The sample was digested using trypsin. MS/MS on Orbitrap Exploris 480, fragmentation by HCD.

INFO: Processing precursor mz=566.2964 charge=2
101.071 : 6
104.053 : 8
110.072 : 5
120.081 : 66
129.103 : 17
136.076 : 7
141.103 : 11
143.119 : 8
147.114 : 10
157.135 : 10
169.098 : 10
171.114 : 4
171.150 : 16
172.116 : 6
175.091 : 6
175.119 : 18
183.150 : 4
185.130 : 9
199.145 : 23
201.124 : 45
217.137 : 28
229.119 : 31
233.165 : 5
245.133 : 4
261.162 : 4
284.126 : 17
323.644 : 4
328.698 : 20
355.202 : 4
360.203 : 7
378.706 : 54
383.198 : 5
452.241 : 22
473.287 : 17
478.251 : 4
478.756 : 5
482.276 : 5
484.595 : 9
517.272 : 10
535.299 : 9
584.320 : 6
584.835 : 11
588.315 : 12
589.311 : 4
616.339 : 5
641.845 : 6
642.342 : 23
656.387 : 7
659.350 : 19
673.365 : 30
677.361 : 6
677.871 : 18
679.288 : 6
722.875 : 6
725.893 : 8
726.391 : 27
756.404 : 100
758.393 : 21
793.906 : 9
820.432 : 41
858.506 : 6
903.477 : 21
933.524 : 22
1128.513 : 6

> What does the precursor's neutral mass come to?
It comes to 1130.578 Da, via (m/z − 1.00728) × 2.

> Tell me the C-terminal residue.
It is arginine (R).

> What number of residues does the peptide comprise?
10 amino acid residues.

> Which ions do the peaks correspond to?
101.071 -> immonium Q | 120.081 -> immonium F | 141.103 -> internal PA-CO | 143.119 -> internal LG-CO | 169.098 -> internal PA | 171.114 -> internal LG | 175.119 -> y1 | 201.124 -> a2 | 229.119 -> b2 | 233.165 -> internal IF-CO | 261.162 -> internal IF | 284.126 -> internal PAD | 360.203 -> y3 | 378.706 -> y7++ | 452.241 -> y8++ | 473.287 -> y4 | 588.315 -> y5 | 659.350 -> y6 | 756.404 -> y7 | 903.477 -> y8

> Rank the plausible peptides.
DIFPADLGQR (99%)
Probably co-isolated: VVIFGVVNER (2+, m/z 566.34): 199.145 -> b2 | 517.272 -> y4 | 673.365 -> y6 | 820.432 -> y7 | 933.524 -> y8